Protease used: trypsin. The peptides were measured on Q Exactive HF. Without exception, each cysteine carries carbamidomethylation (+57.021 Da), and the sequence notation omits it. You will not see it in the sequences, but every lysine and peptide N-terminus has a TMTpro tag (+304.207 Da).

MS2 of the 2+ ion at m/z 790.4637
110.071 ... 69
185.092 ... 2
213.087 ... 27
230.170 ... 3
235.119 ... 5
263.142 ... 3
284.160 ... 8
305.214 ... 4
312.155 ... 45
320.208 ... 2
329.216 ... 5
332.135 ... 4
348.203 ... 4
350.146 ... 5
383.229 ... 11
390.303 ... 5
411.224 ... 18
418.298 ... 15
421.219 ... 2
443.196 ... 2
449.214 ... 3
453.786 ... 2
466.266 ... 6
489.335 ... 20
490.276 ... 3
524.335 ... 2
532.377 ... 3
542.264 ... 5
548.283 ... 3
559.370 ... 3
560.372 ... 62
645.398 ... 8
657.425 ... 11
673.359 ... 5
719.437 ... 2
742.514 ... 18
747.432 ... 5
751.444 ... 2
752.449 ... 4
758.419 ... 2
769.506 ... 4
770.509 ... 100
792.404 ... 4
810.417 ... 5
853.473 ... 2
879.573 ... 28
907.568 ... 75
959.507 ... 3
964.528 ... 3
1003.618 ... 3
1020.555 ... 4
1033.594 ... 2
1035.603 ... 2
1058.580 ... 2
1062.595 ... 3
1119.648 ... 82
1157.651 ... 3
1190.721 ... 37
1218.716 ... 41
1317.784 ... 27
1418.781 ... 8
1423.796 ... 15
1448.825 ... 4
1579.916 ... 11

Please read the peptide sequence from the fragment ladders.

Neutral precursor mass: 1578.913 Da, from m/z 790.4637 at charge 2+.

From the C-terminus, the y series, with water plus one proton (19.018) as its origin:
y2 263.142: +244.124 = a gap (could be F + P, or L/I + M, in either order)
y(n) 673.359: +410.217 = an open gap
y(n) 810.417: +137.058 = H
y(n) 1020.555: +210.138 = a gap (could be L/I + P, in either order)
Last y ion to MH+: 559.37 = a gap (could be R + V, after taking off the terminal +304.21, in either order)

b ions read from the N-terminal end; the starting point is a proton (1.007):
b1 418.298: +417.291 = L/I with the terminal +304.21
b2 489.335: +71.037 = A
b3 560.372: +71.037 = A
b4 657.425: +97.053 = P
b5 770.509: +113.084 = L/I
b6 907.568: +137.059 = H
b8 1119.648: +212.080 = a gap (could be D + P, in either order)
b9 1218.716: +99.068 = V
b10 1317.784: +99.068 = V
b11 1448.825: +131.041 = M
Mass difference, last b ion to MH+ minus H2O: 113.08 = L/I

Together the steps give LAAPLH<212.080>VVML, with each open stretch written as its mass. L is written for L/I.

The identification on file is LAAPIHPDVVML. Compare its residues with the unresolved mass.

The gap of 212.080 is PD, calculated 212.080.
Peptide mass: 1578.913 Da (calculated).

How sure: very strong
Annotated peaks: y2 = 263.142; y6 = 673.359; y7 = 810.417; y9 = 1020.555; b1 = 418.298; b2 = 489.335; b3 = 560.372; b4 = 657.425; b5 = 770.509; b6 = 907.568; b8 = 1119.648; b9 = 1218.716; b10 = 1317.784; b11 = 1448.825; y7-18 = 792.404; a1 = 390.303; a3 = 532.377; a5 = 742.514; a6 = 879.573; a9 = 1190.721; precursor = 1579.916; internal-PD-28 = 185.092; internal-PD = 213.087; internal-HP = 235.119; internal-PDV = 312.155; internal-PIH = 348.203; internal-HPD = 350.146; internal-PDVV = 411.224; internal-HPDV = 449.214; internal-PDVVM = 542.264; imm(H) = 110.071; intact tag = 305.214